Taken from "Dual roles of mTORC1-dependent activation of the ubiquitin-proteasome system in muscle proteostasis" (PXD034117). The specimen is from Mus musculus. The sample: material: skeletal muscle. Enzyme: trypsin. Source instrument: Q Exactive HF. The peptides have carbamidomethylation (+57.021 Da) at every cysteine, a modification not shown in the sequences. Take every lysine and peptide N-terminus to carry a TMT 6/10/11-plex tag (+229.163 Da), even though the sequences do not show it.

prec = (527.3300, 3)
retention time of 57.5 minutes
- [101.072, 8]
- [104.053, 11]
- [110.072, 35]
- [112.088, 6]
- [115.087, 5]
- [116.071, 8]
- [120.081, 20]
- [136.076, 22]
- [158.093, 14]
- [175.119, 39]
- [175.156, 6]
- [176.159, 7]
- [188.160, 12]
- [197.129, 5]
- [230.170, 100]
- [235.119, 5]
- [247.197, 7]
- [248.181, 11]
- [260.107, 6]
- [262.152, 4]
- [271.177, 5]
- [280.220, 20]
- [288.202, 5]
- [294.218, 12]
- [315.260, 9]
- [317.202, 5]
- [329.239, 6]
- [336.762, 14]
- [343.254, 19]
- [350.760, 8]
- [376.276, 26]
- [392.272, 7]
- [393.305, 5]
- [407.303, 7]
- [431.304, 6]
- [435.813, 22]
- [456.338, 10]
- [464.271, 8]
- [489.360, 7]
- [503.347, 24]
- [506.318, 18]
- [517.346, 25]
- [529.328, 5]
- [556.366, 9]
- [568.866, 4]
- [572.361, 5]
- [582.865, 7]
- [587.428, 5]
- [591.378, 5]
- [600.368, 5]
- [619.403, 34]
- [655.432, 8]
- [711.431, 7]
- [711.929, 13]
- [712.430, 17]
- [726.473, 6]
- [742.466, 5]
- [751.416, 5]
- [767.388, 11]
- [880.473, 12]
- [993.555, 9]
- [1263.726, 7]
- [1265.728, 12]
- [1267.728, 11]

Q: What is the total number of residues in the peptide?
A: Its length is 9 residues.

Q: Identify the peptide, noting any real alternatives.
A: KILGYMQLR - 99%

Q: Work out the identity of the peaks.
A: 101.072 [imm Q] | 104.053 [imm M] | 112.088 [imm R-NH3] | 136.076 [imm Y] | 158.093 [y(1)-NH3] | 175.119 [y(1)] | 230.170 [intact tag] | 271.177 [y(2)-NH3] | 288.202 [y(2)] | 294.218 [b(1)(2+)] | 350.760 [b(2)(2+)] | 407.303 [b(3)(2+)] | 435.813 [b(4)(2+)] | 517.346 [b(5)(2+)] | 582.865 [b(6)(2+)] | 587.428 [b(1)] | 767.388 [y(6)] | 880.473 [y(7)] | 993.555 [y(8)]

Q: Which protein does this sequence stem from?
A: NADH-ubiquinone oxidoreductase chain 1 (Mtnd1, P03888), residues 26 to 34 (other genes whose proteins hold it: 2).